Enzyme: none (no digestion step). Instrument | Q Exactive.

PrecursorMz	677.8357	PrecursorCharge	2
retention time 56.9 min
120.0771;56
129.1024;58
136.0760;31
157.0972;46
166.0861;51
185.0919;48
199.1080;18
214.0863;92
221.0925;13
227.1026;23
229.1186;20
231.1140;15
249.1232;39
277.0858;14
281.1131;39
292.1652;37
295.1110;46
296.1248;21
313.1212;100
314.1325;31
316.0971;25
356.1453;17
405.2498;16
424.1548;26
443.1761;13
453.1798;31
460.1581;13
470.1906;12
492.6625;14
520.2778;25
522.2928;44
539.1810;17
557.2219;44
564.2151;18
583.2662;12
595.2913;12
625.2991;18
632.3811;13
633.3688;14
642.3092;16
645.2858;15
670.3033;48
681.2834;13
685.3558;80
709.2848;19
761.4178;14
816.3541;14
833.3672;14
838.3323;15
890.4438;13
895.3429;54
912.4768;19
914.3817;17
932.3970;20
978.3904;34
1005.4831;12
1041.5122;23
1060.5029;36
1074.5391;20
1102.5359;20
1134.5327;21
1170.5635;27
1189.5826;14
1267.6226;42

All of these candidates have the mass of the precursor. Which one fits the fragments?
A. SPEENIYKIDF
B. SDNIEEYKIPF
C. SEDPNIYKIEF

Selected: A, SPEENIYKIDF. Per candidate, the matched b and y ions number 17 for A, 4 for B and 4 for C.

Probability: 99%
Annotation:
136.0760	Y immonium
157.0972	a2
166.0861	y1
185.0919	b2
281.1131	y2
296.1248	b3-H2O
314.1325	b3
356.1453	int PEE
405.2498	int IYK
443.1761	b4
470.1906	int PEEN
520.2778	int YKID
522.2928	y4
557.2219	b5
595.2913	b10^2
625.2991	y10-H2O^2
642.3092	a6
670.3033	b6
685.3558	y5
833.3672	b7
912.4768	y7
1041.5122	y8
1074.5391	b9
1170.5635	y9
1189.5826	b10
1267.6226	y10